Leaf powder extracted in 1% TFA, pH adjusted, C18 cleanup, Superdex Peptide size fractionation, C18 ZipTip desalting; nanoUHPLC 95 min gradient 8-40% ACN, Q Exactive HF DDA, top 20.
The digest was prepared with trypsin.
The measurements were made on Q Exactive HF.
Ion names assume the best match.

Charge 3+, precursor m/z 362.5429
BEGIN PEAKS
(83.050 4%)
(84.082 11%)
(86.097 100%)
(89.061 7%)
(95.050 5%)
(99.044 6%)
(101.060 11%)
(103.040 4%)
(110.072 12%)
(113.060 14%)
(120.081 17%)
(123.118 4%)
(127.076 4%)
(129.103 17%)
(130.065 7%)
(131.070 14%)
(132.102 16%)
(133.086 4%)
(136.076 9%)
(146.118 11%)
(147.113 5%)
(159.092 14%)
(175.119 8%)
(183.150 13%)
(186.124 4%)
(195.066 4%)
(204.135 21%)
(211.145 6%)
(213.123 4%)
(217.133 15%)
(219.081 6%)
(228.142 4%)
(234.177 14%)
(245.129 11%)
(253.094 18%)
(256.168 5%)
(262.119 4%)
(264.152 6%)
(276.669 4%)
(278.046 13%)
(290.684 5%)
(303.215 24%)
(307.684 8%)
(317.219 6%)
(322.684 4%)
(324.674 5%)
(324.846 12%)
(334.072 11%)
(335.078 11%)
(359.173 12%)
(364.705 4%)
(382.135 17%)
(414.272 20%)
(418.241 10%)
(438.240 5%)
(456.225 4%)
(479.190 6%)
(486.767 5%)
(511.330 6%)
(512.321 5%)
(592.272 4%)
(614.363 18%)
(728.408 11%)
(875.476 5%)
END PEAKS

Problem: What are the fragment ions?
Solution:
immonium K-NH3 84.082
immonium L/I 86.097
immonium F 120.081
y1 175.119
a2 183.150
b2 211.145
y2 303.215
y5++ 307.684
y8+++ 324.846
internal PFN 359.173
y6++ 364.705
y3 418.241
y7++ 438.240
internal PFNP 456.225
y8++ 486.767
y5 614.363
y6 728.408
y7 875.476

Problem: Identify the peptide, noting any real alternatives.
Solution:
1. LPFNPVDKR (prob. 0.99)